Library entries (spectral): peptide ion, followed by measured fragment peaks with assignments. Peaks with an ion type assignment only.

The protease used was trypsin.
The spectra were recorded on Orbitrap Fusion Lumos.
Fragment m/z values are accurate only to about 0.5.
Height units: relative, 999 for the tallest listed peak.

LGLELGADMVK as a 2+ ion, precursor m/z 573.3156
| 171.10 | 119 | = b2
| 246.28 | 32 | = y2
| 284.24 | 126 | = b3
| 377.28 | 78 | = y3
| 385.29 | 84 | = a4
| 395.24 | 42 | = b4-H2O
| 413.28 | 189 | = b4
| 474.24 | 79 | = y4-H2O
| 488.34 | 67 | = y9²⁺
| 492.38 | 60 | = y4
| 526.38 | 33 | = b5
| 545.31 | 27 | = y5-H2O
| 563.37 | 130 | = y5
| 620.35 | 882 | = y6
| 716.36 | 54 | = y7-NH3
| 733.41 | 999 | = y7
| 769.42 | 31 | = b8
| 844.49 | 188 | = y8-H2O
| 862.46 | 828 | = y8
| 971.60 | 34 | = a10
| 975.53 | 244 | = y9
| 1014.61 | 49 | = y10-H2O
| 1032.56 | 828 | = y10
Reliability: near certain

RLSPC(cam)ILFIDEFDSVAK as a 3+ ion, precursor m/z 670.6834
| 307.83 | 88 | = b5²⁺
| 357.26 | 58 | = b3
| 364.36 | 120 | = b6²⁺
| 404.29 | 95 | = y4
| 420.97 | 149 | = b7²⁺
| 494.57 | 81 | = b8²⁺
| 512.49 | 48 | = y9²⁺
| 519.44 | 135 | = y5
| 614.39 | 452 | = b5
| 642.48 | 57 | = y11²⁺
| 666.40 | 209 | = y6
| 727.46 | 936 | = b6
| 795.42 | 242 | = y7
| 812.54 | 180 | = a7
| 840.49 | 949 | = b7
| 910.47 | 999 | = y8
| 959.61 | 121 | = a8
| 987.60 | 680 | = b8
| 1023.53 | 655 | = y9
| 1100.72 | 67 | = b9
| 1152.63 | 51 | = y10-H2O
| 1170.62 | 746 | = y10
| 1215.70 | 50 | = b10
| 1283.70 | 171 | = y11
Reliability: near certain

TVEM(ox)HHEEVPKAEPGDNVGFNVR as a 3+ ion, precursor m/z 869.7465
| 537.91 | 205 | = y10²⁺
| 592.35 | 116 | = y5
| 691.41 | 65 | = y6
| 694.05 | 97 | = b12-H2O²⁺
| 702.82 | 68 | = b12²⁺
| 750.54 | 230 | = y14²⁺
| 767.58 | 200 | = b13²⁺
| 805.54 | 171 | = y7
| 864.46 | 81 | = y16²⁺
| 880.39 | 62 | = b7
| 929.26 | 67 | = y17²⁺
| 977.53 | 133 | = y9
| 997.82 | 127 | = y18²⁺
| 1009.53 | 149 | = b8
| 1056.68 | 55 | = y10-H2O
| 1066.37 | 75 | = y19²⁺
| 1074.62 | 999 | = y10
| 1080.59 | 84 | = a9
| 1108.50 | 335 | = b9
| 1203.66 | 200 | = y11
| 1274.67 | 241 | = y12
| 1402.79 | 82 | = y13
| 1499.82 | 123 | = y14
| 1533.81 | 53 | = b13
Reliability: near certain